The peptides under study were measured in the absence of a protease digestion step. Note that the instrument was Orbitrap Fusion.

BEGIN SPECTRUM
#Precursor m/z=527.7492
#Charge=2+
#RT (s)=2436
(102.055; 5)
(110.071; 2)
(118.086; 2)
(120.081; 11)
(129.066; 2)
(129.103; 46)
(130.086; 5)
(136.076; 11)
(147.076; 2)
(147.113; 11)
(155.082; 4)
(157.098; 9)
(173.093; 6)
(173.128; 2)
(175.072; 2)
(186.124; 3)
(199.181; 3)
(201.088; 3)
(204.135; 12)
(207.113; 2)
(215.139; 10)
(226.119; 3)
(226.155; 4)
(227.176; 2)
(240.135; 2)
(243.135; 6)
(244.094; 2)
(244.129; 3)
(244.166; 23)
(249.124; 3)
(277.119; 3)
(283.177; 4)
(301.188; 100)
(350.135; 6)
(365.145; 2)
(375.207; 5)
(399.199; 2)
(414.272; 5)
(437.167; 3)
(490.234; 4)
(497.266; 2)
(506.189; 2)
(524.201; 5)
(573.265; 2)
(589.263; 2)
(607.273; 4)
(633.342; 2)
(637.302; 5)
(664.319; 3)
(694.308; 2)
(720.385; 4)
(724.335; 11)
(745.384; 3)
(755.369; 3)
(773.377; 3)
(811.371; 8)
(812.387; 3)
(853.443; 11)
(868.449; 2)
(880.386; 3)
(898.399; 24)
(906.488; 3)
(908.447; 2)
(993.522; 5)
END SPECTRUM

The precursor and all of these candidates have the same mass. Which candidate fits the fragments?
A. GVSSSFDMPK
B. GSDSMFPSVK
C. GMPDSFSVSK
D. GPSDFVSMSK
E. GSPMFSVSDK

GVSSSFDMPK, listed as A.

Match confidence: high, 99%
Fragment matches: 129.103 a2, 898.399 y8, 244.166 y2, 147.113 y1, 724.335 y6, 120.081 immonium F, 157.098 b2, 811.371 y7, 350.135 SFD internal, 375.207 y3, 130.086 y1-NH3, 637.302 y5, 226.155 y2-H2O, 490.234 y4, 226.119 b3-H2O, 437.167 SSFD internal, 880.386 y8-H2O, 244.129 b3